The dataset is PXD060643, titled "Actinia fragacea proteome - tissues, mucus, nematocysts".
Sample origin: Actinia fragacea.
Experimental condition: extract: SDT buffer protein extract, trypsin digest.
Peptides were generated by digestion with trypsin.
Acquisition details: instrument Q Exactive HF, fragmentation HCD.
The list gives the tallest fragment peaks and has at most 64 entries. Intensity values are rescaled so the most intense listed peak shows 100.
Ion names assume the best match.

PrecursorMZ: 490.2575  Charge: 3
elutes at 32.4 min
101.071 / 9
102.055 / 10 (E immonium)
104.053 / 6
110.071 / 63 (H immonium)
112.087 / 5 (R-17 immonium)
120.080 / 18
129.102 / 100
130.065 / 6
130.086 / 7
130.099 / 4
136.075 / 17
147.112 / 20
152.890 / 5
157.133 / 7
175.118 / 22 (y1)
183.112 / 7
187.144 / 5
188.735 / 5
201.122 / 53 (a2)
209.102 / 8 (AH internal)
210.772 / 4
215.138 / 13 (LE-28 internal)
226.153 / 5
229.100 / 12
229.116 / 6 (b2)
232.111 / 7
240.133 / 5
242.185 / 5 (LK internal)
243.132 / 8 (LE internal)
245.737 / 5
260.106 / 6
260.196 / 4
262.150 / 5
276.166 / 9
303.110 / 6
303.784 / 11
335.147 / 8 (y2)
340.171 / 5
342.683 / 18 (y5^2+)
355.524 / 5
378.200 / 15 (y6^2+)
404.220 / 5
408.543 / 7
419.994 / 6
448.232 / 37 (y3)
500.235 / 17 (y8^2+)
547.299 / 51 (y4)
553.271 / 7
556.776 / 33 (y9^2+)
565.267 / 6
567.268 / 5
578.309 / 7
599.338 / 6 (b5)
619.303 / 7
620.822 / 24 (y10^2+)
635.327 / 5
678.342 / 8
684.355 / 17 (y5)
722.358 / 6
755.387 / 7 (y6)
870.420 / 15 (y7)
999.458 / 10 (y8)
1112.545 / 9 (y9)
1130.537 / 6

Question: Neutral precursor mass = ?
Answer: The neutral mass is 1467.751 Da, from (m/z − 1.00728) × 3.

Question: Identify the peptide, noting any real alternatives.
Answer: DLKLEDAHVIC(+57.02)R
Confidence: 0.99
Next best: -

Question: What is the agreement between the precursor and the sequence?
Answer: The error is +0.2 ppm relative to the theoretical m/z of 490.2574.

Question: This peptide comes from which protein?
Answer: Scavenger receptor cysteine-rich type 1 protein M130-like (LOC116306028, A0A6P8IWY9, Actinia tenebrosa), residues 734 to 745; it is shared, with other genes numbering 3.